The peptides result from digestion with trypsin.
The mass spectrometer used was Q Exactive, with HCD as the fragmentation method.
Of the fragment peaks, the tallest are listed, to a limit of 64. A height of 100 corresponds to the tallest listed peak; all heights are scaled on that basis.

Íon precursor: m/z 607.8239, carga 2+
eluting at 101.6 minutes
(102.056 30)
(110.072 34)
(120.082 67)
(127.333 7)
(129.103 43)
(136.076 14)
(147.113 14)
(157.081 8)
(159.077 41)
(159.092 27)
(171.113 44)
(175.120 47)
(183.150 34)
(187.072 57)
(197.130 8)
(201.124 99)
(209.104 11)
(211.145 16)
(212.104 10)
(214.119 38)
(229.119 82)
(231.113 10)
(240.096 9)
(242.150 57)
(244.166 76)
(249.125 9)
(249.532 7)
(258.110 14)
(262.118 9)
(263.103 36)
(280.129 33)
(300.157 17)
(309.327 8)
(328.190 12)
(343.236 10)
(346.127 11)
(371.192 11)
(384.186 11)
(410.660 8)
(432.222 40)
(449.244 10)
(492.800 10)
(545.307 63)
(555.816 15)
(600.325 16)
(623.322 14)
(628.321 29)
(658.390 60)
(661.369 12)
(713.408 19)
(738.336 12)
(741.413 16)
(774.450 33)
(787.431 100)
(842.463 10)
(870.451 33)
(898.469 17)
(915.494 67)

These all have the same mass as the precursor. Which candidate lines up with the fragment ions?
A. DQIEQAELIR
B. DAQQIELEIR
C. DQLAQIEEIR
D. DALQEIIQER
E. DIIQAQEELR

D (DALQEIIQER).

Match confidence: firm, 99%
Fragment annotation: y1 at 175.12, y3 at 432.22, y4 at 545.31, y5 at 658.39, y6 at 787.43, y7 at 915.49, b2 at 187.07, b3 at 300.16, y7-NH3 at 898.47, y7-H2O^2 at 449.24, a2 at 159.08, internal LQE at 371.19, E immonium at 102.06